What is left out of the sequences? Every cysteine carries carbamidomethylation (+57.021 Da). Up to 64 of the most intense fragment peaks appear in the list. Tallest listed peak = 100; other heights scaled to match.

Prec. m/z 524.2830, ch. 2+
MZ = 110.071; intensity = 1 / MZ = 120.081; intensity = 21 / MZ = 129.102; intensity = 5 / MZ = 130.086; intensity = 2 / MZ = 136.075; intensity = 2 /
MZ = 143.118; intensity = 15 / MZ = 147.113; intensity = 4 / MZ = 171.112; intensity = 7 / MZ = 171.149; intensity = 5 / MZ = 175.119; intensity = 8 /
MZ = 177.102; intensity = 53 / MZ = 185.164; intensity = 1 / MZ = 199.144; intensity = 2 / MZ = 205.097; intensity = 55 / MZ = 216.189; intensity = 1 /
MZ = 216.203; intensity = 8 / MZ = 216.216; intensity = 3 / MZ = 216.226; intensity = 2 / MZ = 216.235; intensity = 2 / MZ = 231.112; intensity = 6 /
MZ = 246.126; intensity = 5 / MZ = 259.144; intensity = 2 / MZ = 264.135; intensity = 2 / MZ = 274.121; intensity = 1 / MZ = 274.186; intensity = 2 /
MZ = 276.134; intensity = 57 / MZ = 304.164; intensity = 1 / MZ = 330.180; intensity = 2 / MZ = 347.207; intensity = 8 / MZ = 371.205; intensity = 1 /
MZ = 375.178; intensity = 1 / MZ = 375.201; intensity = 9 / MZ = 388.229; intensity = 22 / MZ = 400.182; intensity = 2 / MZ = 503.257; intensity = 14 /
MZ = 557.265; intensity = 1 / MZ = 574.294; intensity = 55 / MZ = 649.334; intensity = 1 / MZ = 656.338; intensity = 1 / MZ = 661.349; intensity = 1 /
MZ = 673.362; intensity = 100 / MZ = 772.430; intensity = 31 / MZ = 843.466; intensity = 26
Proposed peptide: GFAVVADNVR
P(correct): 99%
Chemical formula: C46H74N14O14 | Theoretical neutral mass: 1046.5509 Da | Intensity explained: 90% | Bond coverage: 8 of 9 | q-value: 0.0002
What each peak is: 673.36 -> y(6) | 276.13 -> b(3) | 205.10 -> b(2) | 574.29 -> y(5) | 177.10 -> a(2) | 772.43 -> y(7) | 843.47 -> y(8) | 388.23 -> y(3) | 120.08 -> imm(F) | 143.12 -> int AV-CO | 503.26 -> y(4) | 375.20 -> b(4) | 175.12 -> y(1) | 347.21 -> a(4) | 171.11 -> int AV | 171.15 -> int VV-CO | 400.18 -> int VADN | 274.19 -> y(2) | 199.14 -> int VV | 656.34 -> y(6)-NH3 | 557.27 -> y(5)-NH3 | 371.21 -> y(3)-NH3

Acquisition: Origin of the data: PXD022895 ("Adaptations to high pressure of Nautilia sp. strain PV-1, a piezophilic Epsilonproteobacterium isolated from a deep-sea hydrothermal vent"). Origin (species): Nautilia sp. PV-1. Protein cleavage by trypsin. Spectrometer: Q Exactive HF.